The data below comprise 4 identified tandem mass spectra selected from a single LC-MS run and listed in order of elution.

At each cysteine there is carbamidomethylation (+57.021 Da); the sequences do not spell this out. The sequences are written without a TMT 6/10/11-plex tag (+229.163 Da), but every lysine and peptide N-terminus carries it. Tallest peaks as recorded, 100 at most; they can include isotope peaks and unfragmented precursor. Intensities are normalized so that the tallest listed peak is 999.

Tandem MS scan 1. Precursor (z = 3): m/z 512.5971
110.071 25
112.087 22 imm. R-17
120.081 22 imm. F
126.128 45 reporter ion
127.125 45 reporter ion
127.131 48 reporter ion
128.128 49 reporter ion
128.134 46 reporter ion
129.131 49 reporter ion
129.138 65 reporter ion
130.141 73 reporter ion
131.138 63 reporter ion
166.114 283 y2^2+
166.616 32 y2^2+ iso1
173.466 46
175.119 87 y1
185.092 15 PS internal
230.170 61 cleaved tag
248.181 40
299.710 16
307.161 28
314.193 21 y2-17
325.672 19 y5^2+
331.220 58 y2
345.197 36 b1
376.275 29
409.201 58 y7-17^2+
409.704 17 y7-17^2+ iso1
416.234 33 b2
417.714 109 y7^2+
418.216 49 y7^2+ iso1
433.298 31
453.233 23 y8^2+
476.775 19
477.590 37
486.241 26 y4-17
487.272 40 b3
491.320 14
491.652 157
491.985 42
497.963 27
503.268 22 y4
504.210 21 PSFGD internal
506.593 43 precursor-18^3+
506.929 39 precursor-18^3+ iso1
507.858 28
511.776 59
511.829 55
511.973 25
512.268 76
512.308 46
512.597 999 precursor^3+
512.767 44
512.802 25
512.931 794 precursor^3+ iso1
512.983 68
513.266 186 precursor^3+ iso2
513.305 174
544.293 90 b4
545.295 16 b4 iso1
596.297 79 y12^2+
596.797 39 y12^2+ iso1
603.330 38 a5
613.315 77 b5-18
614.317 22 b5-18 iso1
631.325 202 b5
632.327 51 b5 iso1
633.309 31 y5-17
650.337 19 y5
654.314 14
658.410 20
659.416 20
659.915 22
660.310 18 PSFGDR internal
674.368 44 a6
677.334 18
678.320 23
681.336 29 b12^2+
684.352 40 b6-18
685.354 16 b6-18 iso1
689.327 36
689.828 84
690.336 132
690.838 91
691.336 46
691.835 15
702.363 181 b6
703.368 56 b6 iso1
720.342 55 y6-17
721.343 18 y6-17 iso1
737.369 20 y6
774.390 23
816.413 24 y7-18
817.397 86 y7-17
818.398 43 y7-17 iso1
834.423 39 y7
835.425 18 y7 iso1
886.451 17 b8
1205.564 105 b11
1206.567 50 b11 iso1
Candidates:
1. DAAGSAPSFGDRR 0.99
Molecular formula: C61[13C]4H103N20[15N]O22 | Calculated monoisotopic mass: 1534.7691 Da | Organism: Chaetomium thermophilum

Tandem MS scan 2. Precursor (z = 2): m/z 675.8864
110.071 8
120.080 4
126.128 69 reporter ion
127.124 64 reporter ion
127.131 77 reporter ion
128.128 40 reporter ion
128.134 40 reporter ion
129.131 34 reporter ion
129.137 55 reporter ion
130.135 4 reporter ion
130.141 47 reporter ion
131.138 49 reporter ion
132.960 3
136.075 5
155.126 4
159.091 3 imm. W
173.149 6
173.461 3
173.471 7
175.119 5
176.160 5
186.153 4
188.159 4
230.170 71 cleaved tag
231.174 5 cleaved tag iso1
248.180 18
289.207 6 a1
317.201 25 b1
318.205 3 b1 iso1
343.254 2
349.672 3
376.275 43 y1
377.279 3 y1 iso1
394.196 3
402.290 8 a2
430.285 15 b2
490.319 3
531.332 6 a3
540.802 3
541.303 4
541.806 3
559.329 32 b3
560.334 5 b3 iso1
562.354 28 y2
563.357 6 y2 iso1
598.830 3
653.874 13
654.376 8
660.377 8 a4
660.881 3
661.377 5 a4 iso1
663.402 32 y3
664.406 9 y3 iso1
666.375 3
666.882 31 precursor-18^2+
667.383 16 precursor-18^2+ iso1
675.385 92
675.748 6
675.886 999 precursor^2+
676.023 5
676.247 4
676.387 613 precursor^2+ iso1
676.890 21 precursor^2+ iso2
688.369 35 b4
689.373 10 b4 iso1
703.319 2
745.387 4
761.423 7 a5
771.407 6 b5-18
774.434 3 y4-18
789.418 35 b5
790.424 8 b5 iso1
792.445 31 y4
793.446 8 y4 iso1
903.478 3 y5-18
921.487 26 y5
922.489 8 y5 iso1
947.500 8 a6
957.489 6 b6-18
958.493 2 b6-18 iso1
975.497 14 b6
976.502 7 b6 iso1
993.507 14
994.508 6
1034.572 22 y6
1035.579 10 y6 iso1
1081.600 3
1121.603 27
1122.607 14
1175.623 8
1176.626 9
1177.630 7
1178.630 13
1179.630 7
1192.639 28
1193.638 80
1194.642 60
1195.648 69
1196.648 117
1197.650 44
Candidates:
1. SLEETWK 0.99
Molecular formula: C56[13C]8H101N11[15N]2O18 | Calculated monoisotopic mass: 1349.7597 Da | Organism: Chaetomium thermophilum

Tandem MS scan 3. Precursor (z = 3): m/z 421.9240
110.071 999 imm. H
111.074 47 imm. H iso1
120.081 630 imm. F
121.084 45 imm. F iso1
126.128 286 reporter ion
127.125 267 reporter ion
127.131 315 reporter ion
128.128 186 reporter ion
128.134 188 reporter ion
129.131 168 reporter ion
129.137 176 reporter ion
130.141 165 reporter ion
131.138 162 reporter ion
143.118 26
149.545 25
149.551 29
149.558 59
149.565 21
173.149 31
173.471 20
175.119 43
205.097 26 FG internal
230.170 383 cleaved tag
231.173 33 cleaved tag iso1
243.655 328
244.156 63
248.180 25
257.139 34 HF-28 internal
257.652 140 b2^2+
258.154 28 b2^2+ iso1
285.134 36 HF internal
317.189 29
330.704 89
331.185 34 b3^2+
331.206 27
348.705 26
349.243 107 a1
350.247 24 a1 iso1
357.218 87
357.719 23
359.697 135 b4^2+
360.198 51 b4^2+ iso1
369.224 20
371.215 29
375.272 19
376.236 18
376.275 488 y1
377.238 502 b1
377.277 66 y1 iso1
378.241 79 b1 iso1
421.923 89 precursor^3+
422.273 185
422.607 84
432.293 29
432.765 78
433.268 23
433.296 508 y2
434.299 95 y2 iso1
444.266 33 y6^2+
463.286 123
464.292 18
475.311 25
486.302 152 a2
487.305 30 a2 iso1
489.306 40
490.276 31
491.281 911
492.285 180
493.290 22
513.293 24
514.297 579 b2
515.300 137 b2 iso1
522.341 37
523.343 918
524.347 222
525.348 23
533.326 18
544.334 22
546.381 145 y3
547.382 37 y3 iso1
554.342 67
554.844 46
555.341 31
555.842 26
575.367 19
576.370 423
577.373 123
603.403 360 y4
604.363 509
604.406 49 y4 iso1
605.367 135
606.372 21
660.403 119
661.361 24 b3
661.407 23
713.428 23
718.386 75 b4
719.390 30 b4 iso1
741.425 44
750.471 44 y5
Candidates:
1. FHFGLGK 0.99
Molecular formula: C56[13C]8H96N12[15N]2O12 | Calculated monoisotopic mass: 1262.7541 Da | Organism: Chaetomium thermophilum

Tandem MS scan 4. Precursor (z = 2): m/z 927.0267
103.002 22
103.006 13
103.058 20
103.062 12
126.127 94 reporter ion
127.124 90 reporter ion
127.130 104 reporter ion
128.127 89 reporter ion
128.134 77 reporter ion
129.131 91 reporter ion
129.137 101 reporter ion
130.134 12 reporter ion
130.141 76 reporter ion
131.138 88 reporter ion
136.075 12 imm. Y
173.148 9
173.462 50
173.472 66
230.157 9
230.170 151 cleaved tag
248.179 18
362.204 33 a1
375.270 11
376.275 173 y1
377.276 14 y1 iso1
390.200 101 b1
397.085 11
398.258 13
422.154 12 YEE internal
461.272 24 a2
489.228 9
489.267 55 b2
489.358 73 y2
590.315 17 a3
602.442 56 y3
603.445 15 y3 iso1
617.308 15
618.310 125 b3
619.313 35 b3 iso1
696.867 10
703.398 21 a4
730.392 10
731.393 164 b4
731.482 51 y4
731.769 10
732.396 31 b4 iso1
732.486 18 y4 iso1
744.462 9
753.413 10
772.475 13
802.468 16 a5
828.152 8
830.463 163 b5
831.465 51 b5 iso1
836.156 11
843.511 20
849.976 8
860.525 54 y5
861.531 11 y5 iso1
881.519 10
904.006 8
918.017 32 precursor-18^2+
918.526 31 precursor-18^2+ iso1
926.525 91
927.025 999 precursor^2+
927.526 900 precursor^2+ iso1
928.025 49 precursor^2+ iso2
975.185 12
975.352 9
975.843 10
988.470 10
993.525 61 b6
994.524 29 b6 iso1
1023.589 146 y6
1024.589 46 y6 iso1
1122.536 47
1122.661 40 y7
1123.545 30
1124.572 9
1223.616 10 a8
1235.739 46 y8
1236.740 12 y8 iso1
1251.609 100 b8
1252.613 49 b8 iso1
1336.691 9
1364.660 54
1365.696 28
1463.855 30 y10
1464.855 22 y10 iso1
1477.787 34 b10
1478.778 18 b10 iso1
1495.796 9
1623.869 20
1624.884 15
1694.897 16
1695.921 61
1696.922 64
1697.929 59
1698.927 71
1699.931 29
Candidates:
1. CVELVYEELIK 0.99
Molecular formula: C79[13C]8H143N15[15N]2O24S | Calculated monoisotopic mass: 1852.0422 Da | Organism: Chaetomium thermophilum

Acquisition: The origin of the sample is Thermochaetoides thermophila. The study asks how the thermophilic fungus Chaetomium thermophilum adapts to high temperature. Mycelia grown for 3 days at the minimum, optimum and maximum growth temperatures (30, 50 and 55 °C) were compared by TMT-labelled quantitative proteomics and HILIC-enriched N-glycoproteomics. Sample conditions: strain: CGMCC 3.17990; material: mycelium; medium: CCM medium; time: 3 days growth; temperature: 30, 50 and 55 °C mixed in one TMT set; fraction: 15. Proteins were subjected to digestion with trypsin. The spectra come from Q Exactive Plus, and fragmentation was by HCD.